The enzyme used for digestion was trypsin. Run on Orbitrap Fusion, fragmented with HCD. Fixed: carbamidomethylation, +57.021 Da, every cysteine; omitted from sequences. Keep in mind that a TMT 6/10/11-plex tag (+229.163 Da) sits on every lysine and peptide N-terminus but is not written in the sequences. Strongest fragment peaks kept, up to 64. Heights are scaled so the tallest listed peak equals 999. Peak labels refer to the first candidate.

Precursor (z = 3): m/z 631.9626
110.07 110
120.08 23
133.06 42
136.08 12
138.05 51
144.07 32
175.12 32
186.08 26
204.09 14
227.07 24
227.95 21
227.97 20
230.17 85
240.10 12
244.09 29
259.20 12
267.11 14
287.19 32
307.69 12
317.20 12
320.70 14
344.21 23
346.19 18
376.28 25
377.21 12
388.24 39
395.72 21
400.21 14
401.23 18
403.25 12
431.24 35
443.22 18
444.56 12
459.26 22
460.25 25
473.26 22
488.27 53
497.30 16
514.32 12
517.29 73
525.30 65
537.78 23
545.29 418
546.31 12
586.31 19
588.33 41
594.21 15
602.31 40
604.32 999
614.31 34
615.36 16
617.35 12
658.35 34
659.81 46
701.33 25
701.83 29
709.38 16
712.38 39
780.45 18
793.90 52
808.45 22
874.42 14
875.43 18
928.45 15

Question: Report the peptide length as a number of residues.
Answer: 15 residues long.

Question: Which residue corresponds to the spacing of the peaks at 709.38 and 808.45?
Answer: The step is 99.07; valine (V) has residue mass 99.07 and matches it.

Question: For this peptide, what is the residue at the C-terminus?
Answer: Asparagine, i.e. N.

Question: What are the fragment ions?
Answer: y1+ +N 133.06, b1+ +S 317.20, b2+ +A 388.24, b3+ +H 525.30, b5+ +PS 709.38, b6+ +V 808.45, b7++ +H 473.26, b8++ +E 537.78, b9++ +E 602.31, b10++ +D 659.81, y2-H2O+ 244.09, b5-H2O++ 346.19, b6-H2O++ 395.72, b11-H2O++ 701.33, a3+ 497.30, H immonium 110.07, intact tag 230.17, b11-H2O++ 13C 701.83

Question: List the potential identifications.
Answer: SAHPSVHEEDTVNEN
Est. probability: 99%
Lower-ranked matches: none

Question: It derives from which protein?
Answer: GH10889p (Pat1, Q9W3Y7), residues 672 to 686.

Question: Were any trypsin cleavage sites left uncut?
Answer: Count: 0.

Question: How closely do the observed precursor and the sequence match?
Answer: The computed m/z is 631.9641; the error is therefore -2.3 ppm.